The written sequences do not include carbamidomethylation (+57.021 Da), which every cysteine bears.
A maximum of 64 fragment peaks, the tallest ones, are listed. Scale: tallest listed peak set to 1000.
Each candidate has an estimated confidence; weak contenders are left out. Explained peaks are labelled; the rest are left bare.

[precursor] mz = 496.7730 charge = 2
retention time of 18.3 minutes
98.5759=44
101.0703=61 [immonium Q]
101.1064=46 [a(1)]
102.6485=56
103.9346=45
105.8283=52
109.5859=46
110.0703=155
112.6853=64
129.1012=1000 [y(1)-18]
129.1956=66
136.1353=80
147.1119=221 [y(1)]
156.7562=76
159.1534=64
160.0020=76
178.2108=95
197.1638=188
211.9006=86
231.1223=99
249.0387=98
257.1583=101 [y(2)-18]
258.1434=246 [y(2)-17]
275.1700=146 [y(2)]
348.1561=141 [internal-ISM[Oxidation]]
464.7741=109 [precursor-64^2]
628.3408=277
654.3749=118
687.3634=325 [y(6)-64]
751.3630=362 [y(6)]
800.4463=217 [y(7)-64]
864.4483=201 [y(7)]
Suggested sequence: KISM[Oxidation]LEQK
Confidence: 0.99
Calculated monoisotopic mass: 991.5372 Da
Precursor error: -5.8 ppm
Share of listed intensity explained: 64%
Bond coverage: 4 of 7
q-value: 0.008
Neutral mass: 991.531 Da
Order not shown by the fragments: S3-E6

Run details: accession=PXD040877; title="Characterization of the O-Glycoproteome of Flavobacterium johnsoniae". The sample under study is from Flavobacterium johnsoniae UW101. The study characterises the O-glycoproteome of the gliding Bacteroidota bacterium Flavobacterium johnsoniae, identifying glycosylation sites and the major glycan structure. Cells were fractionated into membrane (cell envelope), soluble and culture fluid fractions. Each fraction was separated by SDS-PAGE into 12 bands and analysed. Experimental condition: strain: UW101; material: soluble fraction; extract: SDS-PAGE gel bands, trypsin digest. The sample was digested using trypsin. The instrument used was Orbitrap Fusion Lumos.